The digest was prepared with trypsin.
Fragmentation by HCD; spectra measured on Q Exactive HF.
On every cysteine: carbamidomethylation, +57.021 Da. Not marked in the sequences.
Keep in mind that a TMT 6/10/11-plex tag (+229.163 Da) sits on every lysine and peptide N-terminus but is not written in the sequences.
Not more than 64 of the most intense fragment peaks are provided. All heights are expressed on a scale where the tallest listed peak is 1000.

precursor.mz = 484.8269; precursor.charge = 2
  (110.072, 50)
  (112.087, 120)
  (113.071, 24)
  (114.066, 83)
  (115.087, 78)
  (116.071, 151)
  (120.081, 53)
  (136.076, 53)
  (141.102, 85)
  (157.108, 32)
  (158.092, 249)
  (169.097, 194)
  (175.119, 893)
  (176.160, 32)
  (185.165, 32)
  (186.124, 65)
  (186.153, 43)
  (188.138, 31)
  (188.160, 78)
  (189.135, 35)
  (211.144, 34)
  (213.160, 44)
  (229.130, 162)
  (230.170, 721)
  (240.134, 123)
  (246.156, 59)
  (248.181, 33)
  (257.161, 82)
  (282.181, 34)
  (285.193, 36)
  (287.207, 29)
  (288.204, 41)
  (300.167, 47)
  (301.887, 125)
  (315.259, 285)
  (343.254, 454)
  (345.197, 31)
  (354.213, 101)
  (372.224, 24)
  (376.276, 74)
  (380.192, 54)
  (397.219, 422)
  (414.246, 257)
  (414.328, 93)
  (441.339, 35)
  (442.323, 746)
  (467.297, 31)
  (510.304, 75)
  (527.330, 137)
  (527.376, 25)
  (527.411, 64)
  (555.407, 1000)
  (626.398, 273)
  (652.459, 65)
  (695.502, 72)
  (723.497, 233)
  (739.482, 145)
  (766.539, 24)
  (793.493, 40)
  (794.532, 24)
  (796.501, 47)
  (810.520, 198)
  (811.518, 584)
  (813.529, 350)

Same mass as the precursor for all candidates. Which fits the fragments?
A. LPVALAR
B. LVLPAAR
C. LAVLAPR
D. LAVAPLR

Answer: B, LVLPAAR.

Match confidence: 99%
Peaks accounted for: 175.119 [y1] | 246.156 [y2] | 414.246 [y4] | 527.330 [y5] | 626.398 [y6] | 343.254 [b1] | 442.323 [b2] | 555.407 [b3] | 652.459 [b4] | 723.497 [b5] | 794.532 [b6] | 157.108 [y1-H2O] | 158.092 [y1-NH3] | 229.130 [y2-NH3] | 300.167 [y3-NH3] | 397.219 [y4-NH3] | 510.304 [y5-NH3] | 315.259 [a1] | 414.328 [a2] | 527.411 [a3] | 695.502 [a5] | 766.539 [a6] | 141.102 [int PA-CO] | 169.097 [int PA] | 185.165 [int VL-CO] | 211.144 [int LP] | 213.160 [int VL] | 240.134 [int PAA] | 282.181 [int LPA] | 112.087 [imm(R-NH3)] | 230.170 [tag ion]